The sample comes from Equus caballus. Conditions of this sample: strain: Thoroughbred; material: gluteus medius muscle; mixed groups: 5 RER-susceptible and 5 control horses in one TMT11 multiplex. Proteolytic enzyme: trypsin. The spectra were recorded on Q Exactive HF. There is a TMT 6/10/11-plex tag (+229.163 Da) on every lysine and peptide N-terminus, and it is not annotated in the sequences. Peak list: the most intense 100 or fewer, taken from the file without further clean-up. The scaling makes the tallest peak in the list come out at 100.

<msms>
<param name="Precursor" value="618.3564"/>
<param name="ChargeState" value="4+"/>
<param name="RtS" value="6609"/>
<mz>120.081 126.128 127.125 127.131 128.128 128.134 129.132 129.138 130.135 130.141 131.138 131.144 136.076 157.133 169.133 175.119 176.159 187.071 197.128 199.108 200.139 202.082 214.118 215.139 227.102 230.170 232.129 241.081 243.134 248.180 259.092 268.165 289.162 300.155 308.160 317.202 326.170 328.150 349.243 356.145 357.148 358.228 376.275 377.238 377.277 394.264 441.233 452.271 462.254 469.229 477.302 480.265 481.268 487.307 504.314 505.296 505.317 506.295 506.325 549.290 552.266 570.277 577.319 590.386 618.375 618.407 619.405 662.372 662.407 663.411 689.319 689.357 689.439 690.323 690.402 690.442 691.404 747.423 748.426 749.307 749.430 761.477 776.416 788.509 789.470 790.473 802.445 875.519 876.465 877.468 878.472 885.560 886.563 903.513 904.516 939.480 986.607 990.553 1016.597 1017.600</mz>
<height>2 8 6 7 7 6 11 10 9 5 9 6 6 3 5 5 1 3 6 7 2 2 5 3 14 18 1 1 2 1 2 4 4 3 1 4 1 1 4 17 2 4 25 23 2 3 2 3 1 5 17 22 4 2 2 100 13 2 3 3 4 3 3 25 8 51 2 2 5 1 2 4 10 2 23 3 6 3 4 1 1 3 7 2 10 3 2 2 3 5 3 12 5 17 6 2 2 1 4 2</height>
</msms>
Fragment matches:
* 376.275 = y1 +K
* 505.317 = y2 +E
* 689.439 = y4 +AI
* 788.509 = y5 +V
* 885.560 = y6 +P
* 986.607 = y7 +T
* 317.202 = b1 +S
* 480.265 = b2 +Y
* 577.319 = b3 +P
* 690.402 = b4 +I
* 789.470 = b5 +V
* 903.513 = b6 +N
* 1016.597 = b7 +I
* 487.307 = y2-H2O
* 462.254 = b2-H2O
* 452.271 = a2
* 662.407 = a4
* 761.477 = a5
* 875.519 = a6
* 268.165 = int(PVA)
* 356.145 = int(PEE)
* 441.233 = int(ELTP)
* 469.229 = int(IPEE)
* 570.277 = int(PEELT)
* 136.076 = imm. Y
* 230.170 = tag ion
* 126.128 = reporter ion
* 127.125 = reporter ion
* 127.131 = reporter ion
* 128.128 = reporter ion
* 128.134 = reporter ion
* 129.132 = reporter ion
* 129.138 = reporter ion
* 130.135 = reporter ion
* 130.141 = reporter ion
* 131.138 = reporter ion
* 131.144 = reporter ion
* 357.148 = int(PEE) isotope
* 377.277 = y1 isotope
* 481.268 = b2 isotope
* 506.325 = y2 isotope
* 663.411 = a4 isotope
* 690.442 = y4 isotope
* 691.404 = b4 isotope
* 790.473 = b5 isotope
* 886.563 = y6 isotope
* 904.516 = b6 isotope
* 1017.600 = b7 isotope
First choice: SYPIVNIPEELTPVAIEK
Reliability: 0.99
Other contenders: none
Modifications: only the fixed ones
Formula: C109[13C]8H190N22[15N]2O33
Calculated monoisotopic mass: 2469.4136 Da
Mass error: -6.9 ppm
Intensity explained: 48%
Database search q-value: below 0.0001
Observed mass: 2469.396 Da
Likely interfering peptide: STMINYLLGLENTR, charge 3, m/z 618.67; its peaks: y1 175.119, b3 549.290, b4 662.372, y6 689.357, b5 776.416, y7 802.445, b6 939.480